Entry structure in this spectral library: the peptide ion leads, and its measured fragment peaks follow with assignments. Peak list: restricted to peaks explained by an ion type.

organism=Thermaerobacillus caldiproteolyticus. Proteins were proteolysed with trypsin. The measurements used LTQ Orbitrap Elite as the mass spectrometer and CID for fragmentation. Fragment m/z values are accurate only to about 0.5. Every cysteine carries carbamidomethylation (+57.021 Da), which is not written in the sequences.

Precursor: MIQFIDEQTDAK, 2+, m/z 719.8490
> 217.05 <11> (a2)
> 373.11 <21> (b3)
> 434.19 <12> (y4)
> 520.25 <28> (b4)
> 562.20 <10> (y5)
> 588.78 <46> (y10-H2O 2+)
> 597.96 <45> (y10 2+)
> 605.29 <9> (a5)
> 633.23 <38> (b5)
> 634.39 <10> (b5 isotope)
> 691.33 <21> (y6)
> 692.47 <9> (y6 isotope)
> 806.30 <100> (y7)
> 807.34 <33> (y7 isotope)
> 919.44 <41> (y8)
> 920.61 <15> (y8 isotope)
> 1005.39 <17> (b8)
> 1066.51 <69> (y9)
> 1067.55 <32> (y9 isotope)
> 1194.55 <20> (y10)
> 1195.60 <11> (y10 isotope)
> 1221.50 <12> (b10)
How sure: firm, 99%

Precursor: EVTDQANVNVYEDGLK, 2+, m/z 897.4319
> 432.21 <8> (y4)
> 555.20 <7> (b5-H2O)
> 561.31 <10> (y5)
> 626.26 <15> (b6-H2O)
> 644.25 <11> (b6)
> 724.39 <69> (y6)
> 725.40 <18> (y6 isotope)
> 741.28 <6> (b7-NH3)
> 783.84 <20> (y14 2+)
> 823.47 <21> (y7)
> 839.43 <36> (b8-H2O)
> 857.41 <27> (b8)
> 858.47 <9> (b8 isotope)
> 937.51 <100> (y8)
> 938.54 <37> (y8 isotope)
> 1036.56 <42> (y9)
> 1037.74 <12> (y9 isotope)
> 1052.52 <16> (b10-H2O)
> 1053.58 <12> (b10-H2O isotope)
> 1070.54 <18> (b10)
> 1071.57 <8> (b10 isotope)
> 1150.68 <56> (y10)
> 1151.62 <26> (y10 isotope)
> 1221.67 <43> (y11)
> 1222.68 <19> (y11 isotope)
> 1349.67 <9> (y12)
> 1464.80 <6> (y13)
> 1548.82 <8> (y14-NH3)
> 1549.91 <8> (y14-NH3 isotope)
How sure: firm, 99%

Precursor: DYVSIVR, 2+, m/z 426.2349
> 251.02 <40> (a2)
> 261.06 <13> (b2-H2O)
> 274.10 <7> (y2)
> 279.05 <52> (b2)
> 360.10 <9> (b3-H2O)
> 378.06 <36> (b3)
> 387.26 <8> (y3)
> 417.20 <38> (p-H2O 2+)
> 465.17 <6> (b4)
> 474.23 <88> (y4)
> 560.23 <5> (b5-H2O)
> 573.34 <100> (y5)
> 574.35 <5> (y5 isotope)
How sure: good, 95%

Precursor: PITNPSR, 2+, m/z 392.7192
> 175.11 <3> (y1)
> 183.14 <39> (a2)
> 211.11 <20> (b2)
> 262.16 <2> (y2)
> 312.25 <7> (b3)
> 359.24 <14> (y3)
> 360.18 <5> (y3 isotope)
> 383.77 <53> (p-H2O 2+)
> 426.22 <4> (b4)
> 473.28 <11> (y4)
> 474.40 <3> (y4 isotope)
> 574.32 <100> (y5)
> 575.35 <26> (y5 isotope)
> 687.47 <6> (y6)
> 688.57 <2> (y6 isotope)
How sure: firm, 99%